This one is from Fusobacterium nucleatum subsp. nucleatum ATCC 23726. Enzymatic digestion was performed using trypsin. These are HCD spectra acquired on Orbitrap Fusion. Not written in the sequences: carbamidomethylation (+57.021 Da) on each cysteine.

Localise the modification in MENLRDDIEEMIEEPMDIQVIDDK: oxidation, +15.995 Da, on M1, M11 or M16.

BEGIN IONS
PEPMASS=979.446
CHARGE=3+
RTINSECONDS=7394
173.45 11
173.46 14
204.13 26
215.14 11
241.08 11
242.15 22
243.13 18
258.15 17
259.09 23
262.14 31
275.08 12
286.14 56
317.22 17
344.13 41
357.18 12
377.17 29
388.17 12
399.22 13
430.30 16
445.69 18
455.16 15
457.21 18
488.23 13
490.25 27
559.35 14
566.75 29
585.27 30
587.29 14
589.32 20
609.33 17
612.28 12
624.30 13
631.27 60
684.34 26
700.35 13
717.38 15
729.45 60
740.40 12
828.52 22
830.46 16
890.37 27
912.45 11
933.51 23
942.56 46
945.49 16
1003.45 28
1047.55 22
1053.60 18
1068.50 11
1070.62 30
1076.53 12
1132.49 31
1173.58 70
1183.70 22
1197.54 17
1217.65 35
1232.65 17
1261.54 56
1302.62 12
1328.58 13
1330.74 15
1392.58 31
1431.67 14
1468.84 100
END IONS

The modification resides on M1; written in full, M[+15.9949]ENLRDDIEEMIEEPMDIQVIDDK. Compatible with b10 2+ at 631.27, b9 at 1132.49 and b10 at 1261.54: M1. Not compatible: M11. With the modification on M1 there is a fit to b10 2+ at 631.27, y10 at 1173.58 and b10 at 1261.54; with it on M16 there is not.

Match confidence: very strong
Explained peaks: 262.14 y2, 377.17 y3, 490.25 y4, 589.32 y5, 717.38 y6, 830.46 y7, 945.49 y8, 1076.53 y9, 1173.58 y10, 587.29 y10 2+, 1302.62 y11, 1431.67 y12, 890.37 b7, 445.69 b7 2+, 1003.45 b8, 1132.49 b9, 566.75 b9 2+, 1261.54 b10, 631.27 b10 2+, 1392.58 b11, 700.35 y6-NH3, 1068.50 b9-CH4SO, 1197.54 b10-CH4SO, 1328.58 b11-CH4SO, 344.13 internal-PMD, 357.18 internal-ENL, 457.21 internal-PMDI, 585.27 internal-PMDIQ, 684.34 internal-PMDIQV